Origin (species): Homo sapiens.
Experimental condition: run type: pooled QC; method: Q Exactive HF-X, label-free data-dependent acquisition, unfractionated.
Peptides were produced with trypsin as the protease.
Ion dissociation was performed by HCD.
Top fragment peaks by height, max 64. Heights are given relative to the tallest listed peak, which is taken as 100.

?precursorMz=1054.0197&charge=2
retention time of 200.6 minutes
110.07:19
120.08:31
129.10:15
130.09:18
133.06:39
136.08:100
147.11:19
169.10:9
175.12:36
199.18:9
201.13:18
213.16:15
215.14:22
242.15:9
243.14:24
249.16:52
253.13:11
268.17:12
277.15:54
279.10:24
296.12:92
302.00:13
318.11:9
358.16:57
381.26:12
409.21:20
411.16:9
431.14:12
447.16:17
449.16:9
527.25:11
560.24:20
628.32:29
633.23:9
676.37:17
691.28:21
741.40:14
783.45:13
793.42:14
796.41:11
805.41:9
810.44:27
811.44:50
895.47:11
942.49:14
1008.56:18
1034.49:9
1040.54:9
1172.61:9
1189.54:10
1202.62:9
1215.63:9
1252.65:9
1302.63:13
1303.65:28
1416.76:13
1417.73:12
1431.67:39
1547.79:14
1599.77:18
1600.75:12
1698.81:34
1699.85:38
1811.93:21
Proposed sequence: IEDMAMLTFLHEPAVLYN (99%)
Explained intensity: 63%
Source protein: Myosin-7 (MYH7, P12883)
Location: 87-104
Protein's organism: Homo sapiens
Observed mass: 2106.025 Da
Residues the ladder does not order: I1-E2, M4-A5, F9-H11, P13-A14
Assignments: 136.08 [imm(Y)]; 296.12 [y2+]; 358.16 [b3+]; 277.15 [int. LY]; 249.16 [int. LY-CO]; 133.06 [y1+]; 1431.67 [b12+]; 1698.81 [b15+]; 120.08 [imm(F)]; 1303.65 [y11+]; 279.10 [y2-NH3+]; 243.14 [b2+]; 215.14 [a2+]; 1811.93 [b16+]; 691.28 [b6+]; 409.21 [y3+]; 560.24 [b5+]; 110.07 [imm(H)]; 1599.77 [b14+]; 676.37 [y6+]; 447.16 [int. EDMA]; 213.16 [int. VL]; 1547.79 [y13+]; 1416.76 [y12+]; 1302.63 [b11+]; 268.17 [int. PAV]; 1202.62 [y10+]; 1034.49 [b9-H2O+]; 169.10 [int. PA]; 805.41 [y7+]; 318.11 [int. DMA]; 449.16 [int. DMAM]